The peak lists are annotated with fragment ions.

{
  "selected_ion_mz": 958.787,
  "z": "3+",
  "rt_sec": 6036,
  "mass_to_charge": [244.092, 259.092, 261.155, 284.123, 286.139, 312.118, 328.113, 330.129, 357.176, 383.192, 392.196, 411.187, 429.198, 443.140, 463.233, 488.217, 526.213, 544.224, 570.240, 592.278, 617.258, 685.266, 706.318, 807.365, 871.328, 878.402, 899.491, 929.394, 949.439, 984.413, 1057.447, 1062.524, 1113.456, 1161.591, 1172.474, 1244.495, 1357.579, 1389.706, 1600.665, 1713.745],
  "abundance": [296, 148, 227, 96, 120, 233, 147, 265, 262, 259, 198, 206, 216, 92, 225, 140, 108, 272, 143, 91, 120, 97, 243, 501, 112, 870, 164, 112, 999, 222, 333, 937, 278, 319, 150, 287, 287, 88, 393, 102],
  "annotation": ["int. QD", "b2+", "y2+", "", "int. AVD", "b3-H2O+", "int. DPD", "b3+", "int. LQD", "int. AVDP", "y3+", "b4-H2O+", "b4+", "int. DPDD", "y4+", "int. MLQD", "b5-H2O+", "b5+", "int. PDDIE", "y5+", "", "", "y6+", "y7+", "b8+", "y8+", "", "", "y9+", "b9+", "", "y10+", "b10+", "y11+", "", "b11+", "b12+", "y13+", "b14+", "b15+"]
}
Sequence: EEAVDPDDIEMLQDLVLAATNEAMNK
Estimated confidence: firm, 99%
Mods: none
Formula: C120H196N30O47S2
Calculated monoisotopic mass: 2873.3311 Da
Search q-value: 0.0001
Organism: Staphylococcus aureus
Measured neutral mass: 2873.339 Da
Order taken from the database: P6-D8, N25-K26

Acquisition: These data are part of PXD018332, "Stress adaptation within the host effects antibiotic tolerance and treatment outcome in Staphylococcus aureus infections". Sample species: Staphylococcus aureus. Conditions of this sample: extract: insoluble protein fraction, trypsin digest. The proteins were cleaved with trypsin. The peptides were measured on Q Exactive.